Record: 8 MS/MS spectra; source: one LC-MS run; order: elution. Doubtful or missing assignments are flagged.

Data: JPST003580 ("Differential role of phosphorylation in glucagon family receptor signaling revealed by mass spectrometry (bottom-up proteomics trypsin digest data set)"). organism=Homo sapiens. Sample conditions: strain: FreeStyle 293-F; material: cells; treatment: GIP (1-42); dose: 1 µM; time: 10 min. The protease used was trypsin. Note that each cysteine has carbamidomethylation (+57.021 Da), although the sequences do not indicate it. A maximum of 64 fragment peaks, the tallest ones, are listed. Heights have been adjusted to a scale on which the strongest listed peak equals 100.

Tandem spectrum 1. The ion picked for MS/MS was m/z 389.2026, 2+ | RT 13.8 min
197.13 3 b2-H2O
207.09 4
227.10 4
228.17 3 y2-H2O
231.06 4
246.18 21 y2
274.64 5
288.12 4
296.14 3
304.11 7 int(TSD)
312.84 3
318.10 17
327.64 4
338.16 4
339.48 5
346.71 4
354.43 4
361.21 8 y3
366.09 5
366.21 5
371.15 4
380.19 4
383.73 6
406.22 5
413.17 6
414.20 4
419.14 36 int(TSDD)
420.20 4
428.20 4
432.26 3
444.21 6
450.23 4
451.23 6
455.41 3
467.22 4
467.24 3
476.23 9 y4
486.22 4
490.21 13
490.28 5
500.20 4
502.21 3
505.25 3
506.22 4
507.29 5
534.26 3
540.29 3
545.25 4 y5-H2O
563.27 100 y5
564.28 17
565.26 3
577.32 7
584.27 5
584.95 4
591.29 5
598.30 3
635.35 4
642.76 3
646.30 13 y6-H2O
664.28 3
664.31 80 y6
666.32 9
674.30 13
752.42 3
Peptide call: LTSDDVK (90%)
Mods: none; Precursor error: -1.2 ppm; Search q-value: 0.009; Neutral mass: 776.391 Da

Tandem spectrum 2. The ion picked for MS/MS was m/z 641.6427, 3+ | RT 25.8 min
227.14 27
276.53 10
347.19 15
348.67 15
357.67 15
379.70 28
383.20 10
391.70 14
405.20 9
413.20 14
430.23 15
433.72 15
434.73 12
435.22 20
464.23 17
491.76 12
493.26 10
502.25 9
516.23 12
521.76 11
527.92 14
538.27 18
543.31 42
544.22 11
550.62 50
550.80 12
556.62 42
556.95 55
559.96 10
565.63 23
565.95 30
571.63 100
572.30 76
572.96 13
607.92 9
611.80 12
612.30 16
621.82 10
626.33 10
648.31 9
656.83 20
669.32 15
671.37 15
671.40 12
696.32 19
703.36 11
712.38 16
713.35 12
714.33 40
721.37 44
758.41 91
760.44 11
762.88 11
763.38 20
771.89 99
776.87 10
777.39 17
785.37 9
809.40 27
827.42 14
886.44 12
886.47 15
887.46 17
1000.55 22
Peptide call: unassigned
Neutral mass: 1921.906 Da

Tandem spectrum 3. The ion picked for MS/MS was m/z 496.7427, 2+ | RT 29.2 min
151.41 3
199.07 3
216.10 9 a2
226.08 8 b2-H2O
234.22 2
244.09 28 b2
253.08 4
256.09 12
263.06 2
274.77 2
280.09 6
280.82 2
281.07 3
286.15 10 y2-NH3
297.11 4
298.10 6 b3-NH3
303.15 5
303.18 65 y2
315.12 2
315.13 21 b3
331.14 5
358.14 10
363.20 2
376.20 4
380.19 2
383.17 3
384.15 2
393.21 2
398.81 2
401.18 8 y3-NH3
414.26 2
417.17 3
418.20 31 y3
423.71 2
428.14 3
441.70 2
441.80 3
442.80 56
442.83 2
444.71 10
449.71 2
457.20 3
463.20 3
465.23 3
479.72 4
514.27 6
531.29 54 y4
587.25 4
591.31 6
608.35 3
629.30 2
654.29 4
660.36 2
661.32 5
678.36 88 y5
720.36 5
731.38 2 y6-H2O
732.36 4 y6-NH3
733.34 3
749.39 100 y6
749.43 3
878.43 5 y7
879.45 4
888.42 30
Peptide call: NEAFLDQR (99%)
Mods: none; Precursor error: -1.5 ppm; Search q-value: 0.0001; Neutral mass: 991.471 Da

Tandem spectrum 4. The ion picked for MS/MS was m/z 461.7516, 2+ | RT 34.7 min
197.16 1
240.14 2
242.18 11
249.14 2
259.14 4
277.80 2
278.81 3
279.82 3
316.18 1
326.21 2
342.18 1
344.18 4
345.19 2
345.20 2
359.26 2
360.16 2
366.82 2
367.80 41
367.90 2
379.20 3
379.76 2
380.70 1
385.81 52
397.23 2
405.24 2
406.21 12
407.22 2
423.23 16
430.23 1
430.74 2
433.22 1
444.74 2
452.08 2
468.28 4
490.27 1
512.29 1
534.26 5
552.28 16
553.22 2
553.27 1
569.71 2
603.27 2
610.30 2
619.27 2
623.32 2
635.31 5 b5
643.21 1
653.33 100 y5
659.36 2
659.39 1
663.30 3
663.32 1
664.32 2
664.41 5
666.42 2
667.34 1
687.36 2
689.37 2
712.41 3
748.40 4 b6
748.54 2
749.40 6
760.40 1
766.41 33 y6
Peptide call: RIDSYLR (30%); or RLDSYLR (30%)
Neutral mass: 921.489 Da

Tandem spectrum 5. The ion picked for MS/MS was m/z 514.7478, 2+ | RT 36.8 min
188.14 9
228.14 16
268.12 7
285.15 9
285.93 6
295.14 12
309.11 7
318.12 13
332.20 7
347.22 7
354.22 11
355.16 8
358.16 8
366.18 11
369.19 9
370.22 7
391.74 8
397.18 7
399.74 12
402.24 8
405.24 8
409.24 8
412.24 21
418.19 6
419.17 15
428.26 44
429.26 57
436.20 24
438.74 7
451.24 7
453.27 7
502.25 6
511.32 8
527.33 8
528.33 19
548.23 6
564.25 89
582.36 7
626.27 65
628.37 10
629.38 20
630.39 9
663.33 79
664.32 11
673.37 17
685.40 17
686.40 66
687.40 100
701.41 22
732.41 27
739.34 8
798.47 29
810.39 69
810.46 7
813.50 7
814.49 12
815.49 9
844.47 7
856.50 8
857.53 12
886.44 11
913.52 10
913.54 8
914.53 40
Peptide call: unassigned
Neutral mass: 1027.481 Da

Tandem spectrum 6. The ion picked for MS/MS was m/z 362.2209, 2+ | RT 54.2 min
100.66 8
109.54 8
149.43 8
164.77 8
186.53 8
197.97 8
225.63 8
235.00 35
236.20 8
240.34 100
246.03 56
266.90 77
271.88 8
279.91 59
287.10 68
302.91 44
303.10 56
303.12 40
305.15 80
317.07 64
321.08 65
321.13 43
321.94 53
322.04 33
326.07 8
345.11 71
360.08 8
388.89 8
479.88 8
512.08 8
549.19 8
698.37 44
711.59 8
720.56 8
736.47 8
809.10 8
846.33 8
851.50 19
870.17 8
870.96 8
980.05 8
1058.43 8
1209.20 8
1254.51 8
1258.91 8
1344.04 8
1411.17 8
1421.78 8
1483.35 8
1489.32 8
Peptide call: no reliable match
Neutral mass: 722.427 Da

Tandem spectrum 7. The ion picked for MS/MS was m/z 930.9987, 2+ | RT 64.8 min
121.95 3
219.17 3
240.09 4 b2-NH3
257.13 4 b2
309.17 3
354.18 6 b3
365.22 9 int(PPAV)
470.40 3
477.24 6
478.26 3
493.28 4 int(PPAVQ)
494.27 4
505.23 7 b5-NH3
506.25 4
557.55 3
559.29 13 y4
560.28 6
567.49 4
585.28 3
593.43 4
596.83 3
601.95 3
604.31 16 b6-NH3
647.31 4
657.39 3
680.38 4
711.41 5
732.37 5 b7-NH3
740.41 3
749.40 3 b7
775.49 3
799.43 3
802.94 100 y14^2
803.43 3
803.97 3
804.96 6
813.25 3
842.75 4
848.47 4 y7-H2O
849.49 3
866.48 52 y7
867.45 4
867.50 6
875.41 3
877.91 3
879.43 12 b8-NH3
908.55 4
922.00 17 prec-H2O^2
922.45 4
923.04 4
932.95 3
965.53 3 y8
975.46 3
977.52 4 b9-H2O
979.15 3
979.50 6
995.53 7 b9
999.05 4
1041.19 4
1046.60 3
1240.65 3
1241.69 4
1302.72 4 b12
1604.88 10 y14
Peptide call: QQPPAVQFVPPLPEWK (90%)
Mods: none; Precursor error: -5.7 ppm; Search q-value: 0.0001; Neutral mass: 1859.983 Da

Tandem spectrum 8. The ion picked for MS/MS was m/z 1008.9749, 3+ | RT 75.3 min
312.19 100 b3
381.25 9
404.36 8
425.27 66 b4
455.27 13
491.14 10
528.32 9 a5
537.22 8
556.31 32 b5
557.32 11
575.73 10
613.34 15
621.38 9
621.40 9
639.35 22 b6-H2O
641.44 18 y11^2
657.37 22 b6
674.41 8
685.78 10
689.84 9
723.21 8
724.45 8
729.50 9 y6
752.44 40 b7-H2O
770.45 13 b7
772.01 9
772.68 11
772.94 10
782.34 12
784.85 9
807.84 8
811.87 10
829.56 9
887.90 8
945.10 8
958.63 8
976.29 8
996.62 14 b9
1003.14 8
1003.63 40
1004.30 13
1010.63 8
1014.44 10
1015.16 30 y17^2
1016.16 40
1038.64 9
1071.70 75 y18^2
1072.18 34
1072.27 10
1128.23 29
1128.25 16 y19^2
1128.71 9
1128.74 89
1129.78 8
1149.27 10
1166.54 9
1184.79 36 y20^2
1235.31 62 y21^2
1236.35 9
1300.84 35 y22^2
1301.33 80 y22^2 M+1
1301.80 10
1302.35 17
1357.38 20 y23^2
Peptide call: TPILMTILINFLIFIRILGILLSKLR (90%)
Mods: none; Precursor error: -1.2 ppm; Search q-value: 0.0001; Neutral mass: 3023.903 Da